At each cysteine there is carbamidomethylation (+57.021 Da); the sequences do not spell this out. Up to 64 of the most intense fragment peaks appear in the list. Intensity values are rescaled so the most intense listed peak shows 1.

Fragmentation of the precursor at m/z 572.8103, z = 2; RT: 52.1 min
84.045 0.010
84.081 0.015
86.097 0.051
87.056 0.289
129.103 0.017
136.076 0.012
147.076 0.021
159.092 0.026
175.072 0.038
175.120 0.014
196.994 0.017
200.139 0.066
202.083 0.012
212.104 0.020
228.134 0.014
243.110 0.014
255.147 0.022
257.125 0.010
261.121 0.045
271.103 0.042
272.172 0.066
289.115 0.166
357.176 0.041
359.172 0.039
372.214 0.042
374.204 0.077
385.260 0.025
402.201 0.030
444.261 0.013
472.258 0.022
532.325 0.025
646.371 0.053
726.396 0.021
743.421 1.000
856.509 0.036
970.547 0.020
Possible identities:
1. SSNIPNFLPR: 99%
Chemical formula: C51H81N15O15 | Calculated monoisotopic mass: 1143.6037 Da | Error: +2.1 ppm | Intensity explained: 93% | Precursor neutral mass: 1143.606 Da
Peak annotations: 86.097: imm(L/I); 87.056: imm(N); 147.076: a2; 175.072: b2; 175.120: y1; 200.139: internal NI-CO; 202.083: internal SN; 212.104: internal PN; 228.134: internal NI; 255.147: y2-NH3; 261.121: a3; 271.103: b3-H2O; 272.172: y2; 289.115: b3; 359.172: internal PNF; 372.214: y6²⁺; 374.204: a4; 385.260: y3; 402.201: b4; 472.258: internal IPNF; 532.325: y4; 646.371: y5; 726.396: y6-NH3; 743.421: y6; 856.509: y7; 970.547: y8

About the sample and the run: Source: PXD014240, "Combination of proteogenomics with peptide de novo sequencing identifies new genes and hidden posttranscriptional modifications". Sampled organism(s): Sordaria macrospora. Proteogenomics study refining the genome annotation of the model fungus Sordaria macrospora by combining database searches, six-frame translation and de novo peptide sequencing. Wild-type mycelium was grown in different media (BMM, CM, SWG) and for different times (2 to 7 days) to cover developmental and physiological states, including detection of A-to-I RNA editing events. Sample conditions: strain: R19027 (wild type); genotype: wild type; genome: PRJNA391581; material: mycelium; time: 7 days; medium: BMM liquid medium; method: trypsin digestion, pH 8. Cleaved with trypsin.